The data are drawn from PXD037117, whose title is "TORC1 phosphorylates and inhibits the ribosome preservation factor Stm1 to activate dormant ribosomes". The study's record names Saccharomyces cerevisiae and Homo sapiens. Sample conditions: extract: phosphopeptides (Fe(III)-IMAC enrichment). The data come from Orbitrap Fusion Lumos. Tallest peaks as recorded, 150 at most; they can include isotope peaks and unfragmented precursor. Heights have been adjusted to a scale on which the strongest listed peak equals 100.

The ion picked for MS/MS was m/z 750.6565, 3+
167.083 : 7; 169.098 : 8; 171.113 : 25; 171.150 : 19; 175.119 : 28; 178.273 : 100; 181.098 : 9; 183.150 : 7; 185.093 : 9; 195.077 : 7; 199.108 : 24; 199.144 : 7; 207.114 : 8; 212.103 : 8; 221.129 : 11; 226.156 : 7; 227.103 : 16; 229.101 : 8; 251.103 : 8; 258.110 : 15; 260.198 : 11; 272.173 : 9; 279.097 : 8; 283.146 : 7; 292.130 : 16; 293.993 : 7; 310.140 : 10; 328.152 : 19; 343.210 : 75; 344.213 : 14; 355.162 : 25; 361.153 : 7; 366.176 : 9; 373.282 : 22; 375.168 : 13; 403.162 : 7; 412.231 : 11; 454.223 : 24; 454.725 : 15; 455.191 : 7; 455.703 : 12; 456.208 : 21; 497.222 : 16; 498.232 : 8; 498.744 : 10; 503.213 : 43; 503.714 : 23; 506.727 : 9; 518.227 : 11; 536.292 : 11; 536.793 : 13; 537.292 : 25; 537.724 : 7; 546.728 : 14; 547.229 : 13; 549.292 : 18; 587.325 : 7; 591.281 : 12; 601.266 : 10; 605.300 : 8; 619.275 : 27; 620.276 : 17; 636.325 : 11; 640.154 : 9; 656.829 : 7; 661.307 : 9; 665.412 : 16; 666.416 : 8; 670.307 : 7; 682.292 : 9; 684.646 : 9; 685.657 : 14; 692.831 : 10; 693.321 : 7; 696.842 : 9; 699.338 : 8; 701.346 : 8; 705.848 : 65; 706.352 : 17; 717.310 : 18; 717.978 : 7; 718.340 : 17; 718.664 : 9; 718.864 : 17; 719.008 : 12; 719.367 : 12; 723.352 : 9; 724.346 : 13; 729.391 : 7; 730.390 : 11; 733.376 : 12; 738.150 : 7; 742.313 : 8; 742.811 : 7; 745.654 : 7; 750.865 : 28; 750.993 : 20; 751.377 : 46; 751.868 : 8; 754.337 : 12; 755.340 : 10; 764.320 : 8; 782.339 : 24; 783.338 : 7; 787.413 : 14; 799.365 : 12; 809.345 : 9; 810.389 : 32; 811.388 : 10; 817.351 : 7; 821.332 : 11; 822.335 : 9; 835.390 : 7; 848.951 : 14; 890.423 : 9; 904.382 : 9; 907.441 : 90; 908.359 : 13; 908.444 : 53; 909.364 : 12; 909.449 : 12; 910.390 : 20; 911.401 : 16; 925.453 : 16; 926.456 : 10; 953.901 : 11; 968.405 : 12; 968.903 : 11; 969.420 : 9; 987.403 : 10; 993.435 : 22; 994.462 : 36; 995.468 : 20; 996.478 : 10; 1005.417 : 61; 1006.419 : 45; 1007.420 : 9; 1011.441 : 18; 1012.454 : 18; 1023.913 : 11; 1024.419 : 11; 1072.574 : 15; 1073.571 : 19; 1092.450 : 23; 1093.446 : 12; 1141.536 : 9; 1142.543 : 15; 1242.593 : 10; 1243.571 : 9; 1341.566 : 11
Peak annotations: y1 = 175.12, y3 = 343.21, y7 = 821.33, y8 = 908.36, y9 = 1005.42, y9(2+) = 503.21, y10 = 1092.45, y10(2+) = 546.73, b2 = 199.11, b3 = 328.15, b4 = 456.21, b5 = 619.28, b6 = 782.34, b7 = 910.39, b8 = 1011.44, y4-H3PO4 = 412.23, y5-H3PO4 = 549.29, y6-H3PO4 = 636.33, y7-H3PO4 = 723.35, y8-H3PO4 = 810.39, y9-H3PO4 = 907.44, y9-H2O = 987.40, y9-H3PO4(2+) = 454.22, y10-H2O(2+) = 537.72, y11-H3PO4 = 1141.54, y12-H3PO4 = 1242.59, b2-H2O = 181.10, b3-H2O = 310.14, b5-H2O = 601.27, b6-H2O = 764.32, b8-H2O = 993.44, a2 = 171.11, a5 = 591.28, a6 = 754.34, int. SP-H2O = 167.08, int. PA = 169.10, int. SP = 185.09, int. PE = 227.10, int. EQ = 258.11, int. QY = 292.13, int. PEQ = 355.16, int. QYY = 455.19, int. PEQY = 518.23, int. PEQYYQ = 809.35, y3 isotope = 344.21, y9-H3PO4(2+) isotope = 454.73, y9(2+) isotope = 503.71, y10(2+) isotope = 547.23, b5 isotope = 620.28, a6 isotope = 755.34, b6 isotope = 783.34, y8-H3PO4 isotope = 811.39, y7 isotope = 822.34, y9-H3PO4 isotope = 908.44, y8 isotope = 909.36, y9-H3PO4 2nd isotope = 909.45, b7 isotope = 911.40, y9 isotope = 1006.42, y9 2nd isotope = 1007.42, b8 isotope = 1012.45, y10 isotope = 1093.45
Candidate sequences:
1. TPEQYYQTFSPSSSHS(ph)PAR (95%)
Modifications: phosphorylation on S16; Molecular formula: C95H137N26O36P; Theoretical neutral mass: 2248.9426 Da; Error: +2.2 ppm; Explained intensity: 50%; Residues the ladder does not order: T1-P2, S13-S16, P17-A18